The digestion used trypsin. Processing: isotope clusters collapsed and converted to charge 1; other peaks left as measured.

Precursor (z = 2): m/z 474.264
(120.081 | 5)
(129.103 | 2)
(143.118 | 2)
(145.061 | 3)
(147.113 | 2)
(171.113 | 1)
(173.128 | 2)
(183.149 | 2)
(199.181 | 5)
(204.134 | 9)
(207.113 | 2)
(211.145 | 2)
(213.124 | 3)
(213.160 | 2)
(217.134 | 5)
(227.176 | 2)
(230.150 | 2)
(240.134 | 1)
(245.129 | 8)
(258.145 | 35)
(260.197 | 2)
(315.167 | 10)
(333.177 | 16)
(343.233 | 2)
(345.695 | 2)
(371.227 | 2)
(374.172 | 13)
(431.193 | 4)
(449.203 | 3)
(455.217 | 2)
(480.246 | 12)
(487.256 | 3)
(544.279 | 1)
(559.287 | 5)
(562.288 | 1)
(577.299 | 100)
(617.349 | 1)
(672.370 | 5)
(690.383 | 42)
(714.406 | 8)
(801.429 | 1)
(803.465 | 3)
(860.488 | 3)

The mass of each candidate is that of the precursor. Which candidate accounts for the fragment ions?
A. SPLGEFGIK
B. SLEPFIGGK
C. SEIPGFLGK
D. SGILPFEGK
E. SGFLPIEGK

D

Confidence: 99%
Fragment ions:
* 120.08 = imm F
* 129.10 = y1-H2O
* 143.12 = internal-GI-CO
* 145.06 = b2
* 147.11 = y1
* 171.11 = internal-GI
* 183.15 = internal-LP-CO
* 199.18 = internal-IL-CO
* 204.13 = y2
* 211.15 = internal-LP
* 217.13 = internal-PF-CO
* 227.18 = internal-IL
* 230.15 = a3
* 240.13 = b3-H2O
* 245.13 = internal-PF
* 258.15 = b3
* 315.17 = y3-H2O
* 333.18 = y3
* 343.23 = a4
* 345.70 = y6++
* 371.23 = b4
* 374.17 = internal-PFE
* 431.19 = internal-PFEG
* 480.25 = y4
* 487.26 = internal-LPFE
* 559.29 = y5-H2O
* 577.30 = y5
* 672.37 = y6-H2O
* 690.38 = y6
* 803.47 = y7
* 860.49 = y8